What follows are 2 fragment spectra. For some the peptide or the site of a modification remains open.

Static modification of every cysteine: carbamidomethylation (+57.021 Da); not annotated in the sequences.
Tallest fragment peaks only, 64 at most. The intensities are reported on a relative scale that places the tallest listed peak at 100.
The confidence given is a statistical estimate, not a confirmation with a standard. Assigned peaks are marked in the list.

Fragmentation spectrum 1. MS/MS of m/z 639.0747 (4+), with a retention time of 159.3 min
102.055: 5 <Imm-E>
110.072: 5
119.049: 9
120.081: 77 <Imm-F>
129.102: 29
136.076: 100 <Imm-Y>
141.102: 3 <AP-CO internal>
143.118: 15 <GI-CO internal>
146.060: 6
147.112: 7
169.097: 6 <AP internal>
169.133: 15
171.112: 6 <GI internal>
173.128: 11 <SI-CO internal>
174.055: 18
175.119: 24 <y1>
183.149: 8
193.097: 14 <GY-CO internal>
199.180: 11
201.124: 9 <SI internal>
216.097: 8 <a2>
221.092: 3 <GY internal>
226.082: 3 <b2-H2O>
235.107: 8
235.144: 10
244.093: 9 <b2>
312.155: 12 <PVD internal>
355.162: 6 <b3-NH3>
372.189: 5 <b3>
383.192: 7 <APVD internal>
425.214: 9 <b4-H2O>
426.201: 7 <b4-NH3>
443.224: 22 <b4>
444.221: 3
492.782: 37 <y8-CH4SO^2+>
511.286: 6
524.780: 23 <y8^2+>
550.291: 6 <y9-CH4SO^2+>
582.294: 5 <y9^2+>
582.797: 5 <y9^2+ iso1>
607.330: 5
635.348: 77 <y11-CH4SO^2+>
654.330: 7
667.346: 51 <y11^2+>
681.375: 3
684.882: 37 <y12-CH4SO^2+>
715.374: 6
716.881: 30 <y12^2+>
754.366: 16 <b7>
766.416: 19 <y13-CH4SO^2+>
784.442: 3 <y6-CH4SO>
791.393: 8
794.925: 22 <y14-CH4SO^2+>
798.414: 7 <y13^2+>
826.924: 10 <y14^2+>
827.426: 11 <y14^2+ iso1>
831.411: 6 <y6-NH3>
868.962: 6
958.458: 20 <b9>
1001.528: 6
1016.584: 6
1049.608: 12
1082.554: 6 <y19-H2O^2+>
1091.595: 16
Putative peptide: NEKAPVDFGYVGIDSILEQM[+15.9949]RR
Match confidence: 99%
Lower-ranked matches: none

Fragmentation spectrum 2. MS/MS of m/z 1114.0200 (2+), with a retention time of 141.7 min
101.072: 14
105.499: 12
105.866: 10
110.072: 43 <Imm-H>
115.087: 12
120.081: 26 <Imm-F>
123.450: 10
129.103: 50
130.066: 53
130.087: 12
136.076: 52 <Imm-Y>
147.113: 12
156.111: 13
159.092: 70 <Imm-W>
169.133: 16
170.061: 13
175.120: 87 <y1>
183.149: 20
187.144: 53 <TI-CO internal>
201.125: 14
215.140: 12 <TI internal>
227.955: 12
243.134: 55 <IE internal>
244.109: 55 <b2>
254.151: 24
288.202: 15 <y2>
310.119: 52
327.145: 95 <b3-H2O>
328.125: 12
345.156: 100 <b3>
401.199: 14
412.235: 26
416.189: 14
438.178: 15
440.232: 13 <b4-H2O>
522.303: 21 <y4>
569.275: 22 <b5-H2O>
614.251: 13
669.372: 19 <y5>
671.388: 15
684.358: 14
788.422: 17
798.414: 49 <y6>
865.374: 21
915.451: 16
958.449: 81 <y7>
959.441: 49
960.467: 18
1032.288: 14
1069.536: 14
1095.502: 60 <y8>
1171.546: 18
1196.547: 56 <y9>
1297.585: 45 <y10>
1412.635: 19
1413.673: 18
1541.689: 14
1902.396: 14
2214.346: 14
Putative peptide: WGTIEVENTTHCEFAYLR at M+1
Match confidence: 50%
Lower-ranked matches: WGTIEVEN[+0.9840]TTHCEFAYLR 35%
Deamidation and a 13C precursor both add about 1 Da.

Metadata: The specimen is from Homo sapiens. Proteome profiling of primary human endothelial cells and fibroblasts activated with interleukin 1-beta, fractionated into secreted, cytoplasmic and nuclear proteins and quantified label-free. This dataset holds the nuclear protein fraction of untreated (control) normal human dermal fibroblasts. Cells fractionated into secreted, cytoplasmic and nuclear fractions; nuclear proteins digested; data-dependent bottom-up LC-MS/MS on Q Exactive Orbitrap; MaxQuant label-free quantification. Enzyme used for proteolysis: trypsin. Dissociation method: HCD.